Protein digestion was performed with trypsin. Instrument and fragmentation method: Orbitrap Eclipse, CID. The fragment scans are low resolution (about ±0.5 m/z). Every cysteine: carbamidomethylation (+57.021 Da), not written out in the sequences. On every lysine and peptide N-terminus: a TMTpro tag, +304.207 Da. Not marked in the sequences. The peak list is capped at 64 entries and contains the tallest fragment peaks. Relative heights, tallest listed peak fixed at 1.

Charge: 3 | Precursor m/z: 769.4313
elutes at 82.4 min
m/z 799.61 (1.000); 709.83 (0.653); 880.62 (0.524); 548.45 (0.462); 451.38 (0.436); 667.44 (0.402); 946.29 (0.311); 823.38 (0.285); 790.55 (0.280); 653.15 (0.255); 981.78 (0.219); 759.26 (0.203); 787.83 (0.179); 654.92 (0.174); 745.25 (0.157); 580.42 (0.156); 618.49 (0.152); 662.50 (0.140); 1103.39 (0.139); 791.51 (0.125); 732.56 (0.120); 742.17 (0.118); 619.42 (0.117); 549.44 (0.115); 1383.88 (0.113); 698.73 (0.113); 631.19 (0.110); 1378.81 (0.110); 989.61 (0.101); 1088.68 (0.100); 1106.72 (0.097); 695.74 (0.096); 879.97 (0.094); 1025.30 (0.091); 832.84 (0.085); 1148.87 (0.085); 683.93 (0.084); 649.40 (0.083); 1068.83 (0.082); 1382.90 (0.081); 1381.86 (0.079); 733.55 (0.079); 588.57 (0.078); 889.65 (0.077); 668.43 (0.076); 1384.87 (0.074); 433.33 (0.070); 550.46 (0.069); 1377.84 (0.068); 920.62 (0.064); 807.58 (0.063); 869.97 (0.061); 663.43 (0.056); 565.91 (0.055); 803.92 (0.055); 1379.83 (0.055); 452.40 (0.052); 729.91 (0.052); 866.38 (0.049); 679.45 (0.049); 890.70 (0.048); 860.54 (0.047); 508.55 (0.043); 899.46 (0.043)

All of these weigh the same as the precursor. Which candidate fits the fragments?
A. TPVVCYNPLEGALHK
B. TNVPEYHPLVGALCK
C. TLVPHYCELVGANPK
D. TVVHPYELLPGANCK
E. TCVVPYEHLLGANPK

Option: C; peptide: TLVPHYCELVGANPK. The number of matched b and y ions is 3 for A, 4 for B, 16 for C, 5 for D and 12 for E.

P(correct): 0.99
Ion assignments:
ion	m/z
y1-H2O	433.33
y1	451.38
y1 13C	452.40
b6^2	508.55
y2	548.45
y2 13C	549.44
b7^2	588.57
b3	618.49
b8^2	653.15
y3	662.50
y3 13C	663.43
b9^2	709.83
b10^2	759.26
y5	790.55
y5 13C	791.51
b12^2	823.38
b13^2	879.97
y6	889.65
y6 13C	890.70